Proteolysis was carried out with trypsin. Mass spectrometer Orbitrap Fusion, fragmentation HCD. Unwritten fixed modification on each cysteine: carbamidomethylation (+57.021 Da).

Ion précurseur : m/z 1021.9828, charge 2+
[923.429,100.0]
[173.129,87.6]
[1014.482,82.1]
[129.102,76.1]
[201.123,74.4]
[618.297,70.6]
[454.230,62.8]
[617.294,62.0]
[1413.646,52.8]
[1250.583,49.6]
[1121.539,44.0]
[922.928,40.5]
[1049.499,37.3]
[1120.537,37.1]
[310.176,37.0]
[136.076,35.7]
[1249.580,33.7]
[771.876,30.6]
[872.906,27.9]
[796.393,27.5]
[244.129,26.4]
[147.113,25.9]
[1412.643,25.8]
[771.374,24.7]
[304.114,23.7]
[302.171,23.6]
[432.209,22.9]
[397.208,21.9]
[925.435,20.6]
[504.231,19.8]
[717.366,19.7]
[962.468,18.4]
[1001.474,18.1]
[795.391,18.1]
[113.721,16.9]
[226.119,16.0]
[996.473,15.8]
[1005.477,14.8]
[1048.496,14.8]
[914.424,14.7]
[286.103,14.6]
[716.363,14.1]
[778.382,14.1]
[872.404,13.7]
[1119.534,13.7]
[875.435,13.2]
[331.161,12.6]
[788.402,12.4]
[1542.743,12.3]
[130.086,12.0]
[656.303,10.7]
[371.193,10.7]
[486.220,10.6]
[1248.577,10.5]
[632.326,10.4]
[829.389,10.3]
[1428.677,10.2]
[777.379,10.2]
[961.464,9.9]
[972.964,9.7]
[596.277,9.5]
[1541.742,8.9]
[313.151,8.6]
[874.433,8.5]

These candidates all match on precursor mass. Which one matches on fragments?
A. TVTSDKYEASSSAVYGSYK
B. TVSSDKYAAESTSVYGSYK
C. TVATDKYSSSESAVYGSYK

A, which is TVTSDKYEASSSAVYGSYK.

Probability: 99%
Ions assigned: 129.10 is y1-H2O, 130.09 is y1-NH3, 136.08 is Y immonium, 147.11 is y1, 173.13 is a2, 201.12 is b2, 286.10 is internal TSD-H2O, 302.17 is b3, 304.11 is internal TSD, 310.18 is y2, 313.15 is internal SDK-H2O, 331.16 is internal SDK, 371.19 is b4-H2O, 397.21 is y3, 432.21 is internal TSDK, 454.23 is y4, 486.22 is b5-H2O, 504.23 is b5, 617.29 is y5, 632.33 is b6, 716.36 is y6, 777.38 is b7-H2O, 795.39 is b7, 874.43 is y8, 961.46 is y9, 1048.50 is y10, 1119.53 is y11, 1248.58 is y12